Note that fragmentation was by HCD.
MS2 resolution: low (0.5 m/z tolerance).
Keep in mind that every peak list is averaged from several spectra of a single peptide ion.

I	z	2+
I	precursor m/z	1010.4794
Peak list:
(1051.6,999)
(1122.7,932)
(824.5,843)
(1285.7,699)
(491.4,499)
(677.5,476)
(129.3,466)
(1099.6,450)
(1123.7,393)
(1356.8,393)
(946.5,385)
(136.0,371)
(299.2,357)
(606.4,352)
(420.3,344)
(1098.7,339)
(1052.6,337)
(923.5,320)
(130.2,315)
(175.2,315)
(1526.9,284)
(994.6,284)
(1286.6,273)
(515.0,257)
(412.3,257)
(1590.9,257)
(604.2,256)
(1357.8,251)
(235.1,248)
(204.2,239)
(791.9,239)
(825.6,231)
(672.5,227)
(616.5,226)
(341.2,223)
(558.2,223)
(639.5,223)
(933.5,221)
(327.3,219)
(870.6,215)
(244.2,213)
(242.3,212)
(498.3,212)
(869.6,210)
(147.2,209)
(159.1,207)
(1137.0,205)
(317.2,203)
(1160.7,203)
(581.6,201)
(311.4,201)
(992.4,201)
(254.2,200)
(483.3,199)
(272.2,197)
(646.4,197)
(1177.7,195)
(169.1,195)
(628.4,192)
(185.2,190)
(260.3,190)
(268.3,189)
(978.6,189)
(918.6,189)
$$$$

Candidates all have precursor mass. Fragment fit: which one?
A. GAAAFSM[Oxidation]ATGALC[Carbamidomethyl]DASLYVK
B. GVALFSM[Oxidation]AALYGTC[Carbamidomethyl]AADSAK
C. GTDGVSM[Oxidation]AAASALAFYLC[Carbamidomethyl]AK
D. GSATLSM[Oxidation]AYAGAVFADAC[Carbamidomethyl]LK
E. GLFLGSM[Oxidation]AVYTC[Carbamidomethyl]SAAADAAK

Answer: D
Per candidate, the matched b and y ions number 4 for A, 4 for B, 6 for C, 15 for D and 2 for E.

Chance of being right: 99%
Assigned peaks:
136.0	imm. Y
147.2	y1
242.3	y2-H2O
260.3	y2
299.2	b4-H2O
317.2	b4
412.3	b5-H2O
420.3	y3
491.4	y4
606.4	y5
646.4	b7-H2O
677.5	y6
824.5	y7
825.6	y7 iso1
870.6	a9
923.5	y8
994.6	y9
1051.6	y10
1052.6	y10 iso1
1122.7	y11
1123.7	y11 iso1
1285.7	y12
1286.6	y12 iso1
1356.8	y13
1357.8	y13 iso1
1590.9	y15